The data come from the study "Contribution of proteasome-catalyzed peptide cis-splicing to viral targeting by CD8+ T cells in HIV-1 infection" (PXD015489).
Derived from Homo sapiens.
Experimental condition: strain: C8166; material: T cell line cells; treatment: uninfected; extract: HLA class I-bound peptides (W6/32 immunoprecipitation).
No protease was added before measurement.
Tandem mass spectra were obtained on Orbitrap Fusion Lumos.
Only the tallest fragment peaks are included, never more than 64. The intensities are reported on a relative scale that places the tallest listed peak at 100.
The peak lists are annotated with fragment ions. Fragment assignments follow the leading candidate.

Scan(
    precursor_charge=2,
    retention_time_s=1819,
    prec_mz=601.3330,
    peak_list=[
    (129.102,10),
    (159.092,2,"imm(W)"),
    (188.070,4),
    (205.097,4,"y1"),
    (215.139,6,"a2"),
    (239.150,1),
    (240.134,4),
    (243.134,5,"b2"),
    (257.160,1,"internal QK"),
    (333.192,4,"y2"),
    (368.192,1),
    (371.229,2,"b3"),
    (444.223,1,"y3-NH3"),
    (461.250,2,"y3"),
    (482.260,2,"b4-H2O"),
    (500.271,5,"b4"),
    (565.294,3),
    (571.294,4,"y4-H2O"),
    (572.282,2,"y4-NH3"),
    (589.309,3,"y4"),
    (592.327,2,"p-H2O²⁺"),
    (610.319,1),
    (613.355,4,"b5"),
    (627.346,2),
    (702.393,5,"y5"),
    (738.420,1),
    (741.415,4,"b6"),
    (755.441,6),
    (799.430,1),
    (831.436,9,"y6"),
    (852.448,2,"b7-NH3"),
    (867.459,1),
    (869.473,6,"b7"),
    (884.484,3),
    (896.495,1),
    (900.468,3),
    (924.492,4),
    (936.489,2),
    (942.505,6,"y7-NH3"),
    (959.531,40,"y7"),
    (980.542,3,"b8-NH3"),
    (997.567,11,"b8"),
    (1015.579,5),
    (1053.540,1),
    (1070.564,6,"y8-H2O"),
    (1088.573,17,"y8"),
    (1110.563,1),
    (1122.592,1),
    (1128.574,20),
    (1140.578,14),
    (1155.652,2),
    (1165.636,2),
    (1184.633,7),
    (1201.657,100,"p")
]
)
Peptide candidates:
1. IEKEIQQKW	very strong
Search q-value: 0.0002; From protein: Leucine--tRNA ligase, cytoplasmic (LARS1, Q9P2J5); Protein positions: 16-24; Observed mass: 1200.651 Da; Residues whose order the peaks leave open: none